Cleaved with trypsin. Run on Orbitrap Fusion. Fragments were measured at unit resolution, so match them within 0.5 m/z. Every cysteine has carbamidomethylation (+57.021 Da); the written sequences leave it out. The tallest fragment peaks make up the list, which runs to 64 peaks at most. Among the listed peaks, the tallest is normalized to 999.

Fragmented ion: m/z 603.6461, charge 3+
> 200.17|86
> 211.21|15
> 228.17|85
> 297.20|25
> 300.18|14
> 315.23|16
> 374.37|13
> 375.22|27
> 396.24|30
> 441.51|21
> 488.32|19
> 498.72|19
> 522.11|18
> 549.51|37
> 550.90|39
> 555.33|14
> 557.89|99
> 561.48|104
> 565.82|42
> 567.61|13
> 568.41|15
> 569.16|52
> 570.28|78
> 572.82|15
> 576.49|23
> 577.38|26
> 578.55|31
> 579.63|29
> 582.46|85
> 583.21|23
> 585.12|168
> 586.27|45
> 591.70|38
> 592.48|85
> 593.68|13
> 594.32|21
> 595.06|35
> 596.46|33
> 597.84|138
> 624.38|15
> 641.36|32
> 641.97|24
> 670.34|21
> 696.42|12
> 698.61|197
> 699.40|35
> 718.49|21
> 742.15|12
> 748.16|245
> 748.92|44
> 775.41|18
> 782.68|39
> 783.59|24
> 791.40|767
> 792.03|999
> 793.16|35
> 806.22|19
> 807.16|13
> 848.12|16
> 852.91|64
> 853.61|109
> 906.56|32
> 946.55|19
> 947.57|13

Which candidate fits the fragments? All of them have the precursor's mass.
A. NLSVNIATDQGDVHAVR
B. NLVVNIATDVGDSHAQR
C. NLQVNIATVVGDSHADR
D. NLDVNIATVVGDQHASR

Choice A, NLSVNIATDQGDVHAVR. Looking at matched b and y ions, we get 12 for A, 8 for B, 6 for C and 4 for D.

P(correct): 0.99
Fragment ions:
m/z 200.17: a2+
m/z 228.17: b2+
m/z 297.20: b3-H2O+
m/z 396.24: b4-H2O+
m/z 441.51: y8++
m/z 549.51: y10++
m/z 585.12: y11++
m/z 597.84: precursor-H2O+++
m/z 698.61: y13++
m/z 748.16: y14++
m/z 791.40: y15++